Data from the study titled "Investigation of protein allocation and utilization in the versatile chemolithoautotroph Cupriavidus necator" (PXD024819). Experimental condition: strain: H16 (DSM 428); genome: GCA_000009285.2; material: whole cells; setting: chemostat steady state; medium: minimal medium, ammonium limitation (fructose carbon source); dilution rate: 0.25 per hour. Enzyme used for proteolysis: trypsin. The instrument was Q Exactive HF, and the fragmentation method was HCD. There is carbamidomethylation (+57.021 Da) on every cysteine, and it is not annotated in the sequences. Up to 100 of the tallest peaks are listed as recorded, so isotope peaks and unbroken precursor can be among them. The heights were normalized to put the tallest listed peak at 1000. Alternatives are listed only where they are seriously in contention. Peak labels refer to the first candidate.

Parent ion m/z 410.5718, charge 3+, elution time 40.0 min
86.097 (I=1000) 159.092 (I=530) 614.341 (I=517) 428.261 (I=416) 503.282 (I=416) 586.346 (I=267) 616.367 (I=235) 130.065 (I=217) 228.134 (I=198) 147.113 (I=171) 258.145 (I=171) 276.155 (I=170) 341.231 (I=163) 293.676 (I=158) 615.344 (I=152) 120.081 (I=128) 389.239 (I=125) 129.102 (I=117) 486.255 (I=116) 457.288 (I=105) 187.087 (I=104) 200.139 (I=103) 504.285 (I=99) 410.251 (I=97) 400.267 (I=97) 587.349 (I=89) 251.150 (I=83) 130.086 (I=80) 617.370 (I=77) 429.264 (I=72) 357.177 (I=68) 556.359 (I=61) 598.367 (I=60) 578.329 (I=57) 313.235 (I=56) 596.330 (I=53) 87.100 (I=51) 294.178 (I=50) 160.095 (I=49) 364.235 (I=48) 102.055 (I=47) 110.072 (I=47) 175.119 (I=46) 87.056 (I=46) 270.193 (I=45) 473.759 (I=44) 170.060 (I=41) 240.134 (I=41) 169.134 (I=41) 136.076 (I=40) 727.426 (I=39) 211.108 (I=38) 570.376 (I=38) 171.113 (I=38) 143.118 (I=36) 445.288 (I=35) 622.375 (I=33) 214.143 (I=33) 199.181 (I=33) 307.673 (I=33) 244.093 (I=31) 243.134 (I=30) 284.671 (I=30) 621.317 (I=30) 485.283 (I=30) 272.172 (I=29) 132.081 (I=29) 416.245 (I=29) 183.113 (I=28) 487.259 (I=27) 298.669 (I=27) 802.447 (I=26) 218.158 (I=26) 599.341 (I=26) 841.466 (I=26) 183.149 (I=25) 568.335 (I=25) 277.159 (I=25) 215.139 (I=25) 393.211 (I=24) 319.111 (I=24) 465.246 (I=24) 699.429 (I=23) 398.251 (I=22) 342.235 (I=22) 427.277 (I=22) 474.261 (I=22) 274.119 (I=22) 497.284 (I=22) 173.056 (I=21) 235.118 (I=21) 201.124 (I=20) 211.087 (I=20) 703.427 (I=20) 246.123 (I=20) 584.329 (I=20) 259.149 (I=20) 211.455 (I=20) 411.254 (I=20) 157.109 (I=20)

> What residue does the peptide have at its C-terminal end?
Lysine, i.e. K.

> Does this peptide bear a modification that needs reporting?
No modification to report.

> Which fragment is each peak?
147.113 y1 | 276.155 y2 | 389.239 y3 | 503.282 y4 | 616.367 y5 | 802.447 y6 | 270.193 b2 | 341.231 b3 | 428.261 b4 | 614.341 b5 | 307.673 b5 2+ | 727.426 b6 | 841.466 b7 | 129.102 y1-H2O | 130.086 y1-NH3 | 258.145 y2-H2O | 486.255 y4-NH3 | 599.341 y5-NH3 | 393.211 y6-NH3 2+ | 596.330 b5-H2O | 298.669 b5-H2O 2+ | 313.235 a3 | 400.267 a4 | 586.346 a5 | 699.429 a6 | 200.139 internal LN-CO | 215.139 internal LE-CO | 228.134 internal LN | 243.134 internal LE | 246.123 internal SW-CO | 274.119 internal SW | 357.177 internal NLE | 86.097 imm L/I | 87.056 imm N | 102.055 imm E | 159.092 imm W | 87.100 imm L/I isotope | 160.095 imm W isotope | 259.149 y2-H2O isotope | 277.159 y2 isotope | 342.235 b3 isotope | 429.264 b4 isotope | 487.259 y4-NH3 isotope | 504.285 y4 isotope | 587.349 a5 isotope | 615.344 b5 isotope | 617.370 y5 isotope

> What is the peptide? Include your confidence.
1. RLASWLNLEK (firm)

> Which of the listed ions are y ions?
y1, y2, y3, y4, y5 and y6.